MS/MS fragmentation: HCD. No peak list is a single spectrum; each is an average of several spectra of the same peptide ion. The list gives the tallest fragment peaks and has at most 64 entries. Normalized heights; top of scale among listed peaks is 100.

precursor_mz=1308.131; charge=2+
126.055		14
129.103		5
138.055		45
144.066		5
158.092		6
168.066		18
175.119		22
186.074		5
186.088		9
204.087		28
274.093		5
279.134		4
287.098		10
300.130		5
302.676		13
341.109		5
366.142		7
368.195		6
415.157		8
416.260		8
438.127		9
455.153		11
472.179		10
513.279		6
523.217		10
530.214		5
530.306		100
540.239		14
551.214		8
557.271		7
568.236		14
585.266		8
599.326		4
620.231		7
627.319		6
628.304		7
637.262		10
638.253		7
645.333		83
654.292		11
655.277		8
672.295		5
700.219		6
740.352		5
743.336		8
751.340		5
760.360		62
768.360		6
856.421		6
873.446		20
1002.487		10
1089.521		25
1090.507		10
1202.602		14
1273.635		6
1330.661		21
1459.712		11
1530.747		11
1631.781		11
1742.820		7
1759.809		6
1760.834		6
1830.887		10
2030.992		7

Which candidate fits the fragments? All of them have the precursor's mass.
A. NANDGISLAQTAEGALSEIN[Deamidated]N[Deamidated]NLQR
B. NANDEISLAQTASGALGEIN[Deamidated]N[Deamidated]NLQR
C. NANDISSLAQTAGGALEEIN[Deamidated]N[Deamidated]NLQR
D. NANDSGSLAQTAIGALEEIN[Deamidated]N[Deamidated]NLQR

Final answer: A, NANDGISLAQTAEGALSEIN[Deamidated]N[Deamidated]NLQR. Ion types: b and y; matched: 24 for A, 11 for B, 11 for C and 11 for D.

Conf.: 90%
Also possible: NANDGISLAQTAEGALSEIN[Deamidated]NN[Deamidated]LQR	10%
Peak assignments for the first candidate: 175.12 y1; 416.26 y3; 530.31 y4; 645.33 y5; 760.36 y6; 873.45 y7; 1002.49 y8; 1089.52 y9; 1202.60 y10; 1273.64 y11; 1330.66 y12; 1459.71 y13; 1530.75 y14; 1631.78 y15; 1830.89 y17; 2030.99 y19; 186.09 b2; 300.13 b3; 415.16 b4; 472.18 b5; 585.27 b6; 672.30 b7; 856.42 b9; 1742.82 b18; 513.28 y4-NH3; 628.30 y5-NH3; 743.34 y6-NH3; 455.15 b5-NH3; 568.24 b6-NH3; 654.29 b7-H2O; 655.28 b7-NH3; 768.36 b8-NH3; 158.09 a2; 557.27 a6; 287.10 internal-NDG; 1090.51 y9 M+1